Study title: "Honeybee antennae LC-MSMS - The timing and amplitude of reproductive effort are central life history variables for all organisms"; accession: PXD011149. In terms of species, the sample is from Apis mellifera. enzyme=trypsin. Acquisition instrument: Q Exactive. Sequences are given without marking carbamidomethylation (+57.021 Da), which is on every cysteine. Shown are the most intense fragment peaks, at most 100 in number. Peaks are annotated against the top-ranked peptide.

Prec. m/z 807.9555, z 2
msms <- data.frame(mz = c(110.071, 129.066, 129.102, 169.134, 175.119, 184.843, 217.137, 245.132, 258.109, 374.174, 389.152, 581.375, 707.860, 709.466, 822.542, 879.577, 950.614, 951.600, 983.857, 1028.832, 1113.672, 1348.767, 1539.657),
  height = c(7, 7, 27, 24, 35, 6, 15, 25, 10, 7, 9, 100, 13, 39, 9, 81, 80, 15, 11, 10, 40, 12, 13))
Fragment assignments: 129.07 -> int. AG, 175.12 -> y1, 217.14 -> a2, 245.13 -> b2, 258.11 -> int. EQ, 374.17 -> b3, 581.38 -> y5, 709.47 -> y6, 822.54 -> y7, 879.58 -> y8, 950.61 -> y9, 1113.67 -> y10
Best hit: LMEQYAGIKPPVLR
Assignment confidence: almost certain, 99%
Mods: none
Molecular formula: C74H123N19O19S
Bond coverage: 9 of 13
Residues whose order the peaks leave open: L1-M2, P10-L13